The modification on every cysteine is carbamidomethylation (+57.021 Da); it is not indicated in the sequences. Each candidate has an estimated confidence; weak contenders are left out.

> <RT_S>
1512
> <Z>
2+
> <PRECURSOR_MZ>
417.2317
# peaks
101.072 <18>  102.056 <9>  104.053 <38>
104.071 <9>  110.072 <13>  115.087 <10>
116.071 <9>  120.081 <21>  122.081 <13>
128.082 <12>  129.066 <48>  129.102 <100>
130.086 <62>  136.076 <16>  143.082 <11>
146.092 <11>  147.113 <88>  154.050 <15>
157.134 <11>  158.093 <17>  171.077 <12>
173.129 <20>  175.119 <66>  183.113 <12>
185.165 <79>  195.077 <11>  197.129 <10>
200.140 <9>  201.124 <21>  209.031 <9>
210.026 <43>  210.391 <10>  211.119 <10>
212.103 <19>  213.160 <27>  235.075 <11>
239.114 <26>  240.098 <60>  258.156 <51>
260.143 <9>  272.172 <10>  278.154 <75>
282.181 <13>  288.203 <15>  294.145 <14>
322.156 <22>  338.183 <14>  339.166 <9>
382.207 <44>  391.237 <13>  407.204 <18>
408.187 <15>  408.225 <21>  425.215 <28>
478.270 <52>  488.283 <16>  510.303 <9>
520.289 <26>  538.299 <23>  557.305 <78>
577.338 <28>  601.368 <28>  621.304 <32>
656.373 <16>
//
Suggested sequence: QQVSIMK
Confidence in the match: 0.90
Lower-ranked matches: IVAIDM[Oxidation]R (0.05)
More than one peptide fits the precursor and some of the fragments.
Elemental formula: C35H64N10O11S; Monoisotopic mass: 832.4477 Da; Mass error: +1.4 ppm; Measured neutral mass: 832.449 Da; Stretches of unproven order: none
Peak labels, assuming the first: 129.102 y1-H2O, 147.113 y1, 278.154 y2, 130.086 y1-NH3, 240.098 b2-NH3, 478.270 y4, 104.053 immonium M, 577.338 y5, 425.215 b4-H2O, 239.114 b2-H2O, 538.299 b5-H2O, 408.225 precursor-H2O++, 101.072 a1, 338.183 b3-H2O, 391.237 y3, 260.143 y2-H2O, 339.166 b3-NH3

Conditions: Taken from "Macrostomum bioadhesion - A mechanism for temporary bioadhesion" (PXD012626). The sample analysed here came from Macrostomum lignano. The sample: strain: DV1. Proteolytic enzyme: trypsin. For these measurements the instrument was Q Exactive and fragmentation was done by HCD.